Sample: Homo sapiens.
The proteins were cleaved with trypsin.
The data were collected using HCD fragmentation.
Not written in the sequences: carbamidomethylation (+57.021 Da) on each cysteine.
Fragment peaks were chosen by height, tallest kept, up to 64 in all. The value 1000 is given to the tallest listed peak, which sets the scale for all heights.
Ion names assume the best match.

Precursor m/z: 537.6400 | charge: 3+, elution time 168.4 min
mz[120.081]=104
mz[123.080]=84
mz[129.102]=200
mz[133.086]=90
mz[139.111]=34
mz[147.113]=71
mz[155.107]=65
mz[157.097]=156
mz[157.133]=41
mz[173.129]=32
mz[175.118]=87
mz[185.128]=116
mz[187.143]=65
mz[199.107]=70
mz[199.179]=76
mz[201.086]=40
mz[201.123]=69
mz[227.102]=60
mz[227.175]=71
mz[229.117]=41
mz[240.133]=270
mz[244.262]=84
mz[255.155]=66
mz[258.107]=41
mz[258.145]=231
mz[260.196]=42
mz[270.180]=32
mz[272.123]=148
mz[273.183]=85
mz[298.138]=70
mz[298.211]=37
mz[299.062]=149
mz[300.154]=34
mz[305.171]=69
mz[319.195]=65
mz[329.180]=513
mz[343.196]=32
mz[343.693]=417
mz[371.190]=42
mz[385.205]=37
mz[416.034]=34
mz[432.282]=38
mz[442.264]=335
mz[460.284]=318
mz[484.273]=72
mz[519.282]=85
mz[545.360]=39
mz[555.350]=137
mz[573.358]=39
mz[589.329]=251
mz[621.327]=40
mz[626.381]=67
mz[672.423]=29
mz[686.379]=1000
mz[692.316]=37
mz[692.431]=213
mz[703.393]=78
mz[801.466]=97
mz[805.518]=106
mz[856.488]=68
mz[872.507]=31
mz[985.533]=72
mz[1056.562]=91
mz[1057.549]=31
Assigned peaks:
* 175.118 = y1 +R
* 460.284 = y4 +ALT
* 589.329 = y5 +E
* 686.379 = y6 +P
* 343.693 = y6^2
* 856.488 = y8 +GI
* 985.533 = y9 +E
* 1056.562 = y10 +A
* 258.145 = b2 +[Carbamyl]-TI
* 329.180 = b3 +A
* 442.264 = b4 +I
* 555.350 = b5 +I
* 626.381 = b6 +A
* 240.133 = b2-H2O
* 157.133 = int. IA-CO
* 185.128 = int. IA
* 199.107 = int. PE-CO
* 199.179 = int. II-CO
* 201.086 = int. AE
* 227.102 = int. PE
* 227.175 = int. II
* 258.107 = int. AEG
* 298.138 = int. PEA
* 298.211 = int. IAI
* 300.154 = int. EGI
* 371.190 = int. IAEG
First choice: [Carbamyl]-TIAIIAEGIPEALTR - confident, 99%
Formula: C71H123N19O23
Calculated mass: 1609.9039 Da
Error: -3.6 ppm
Source protein: ATP-citrate synthase (ACLY, P53396)
Protein's organism: Homo sapiens
Precursor neutral mass: 1609.898 Da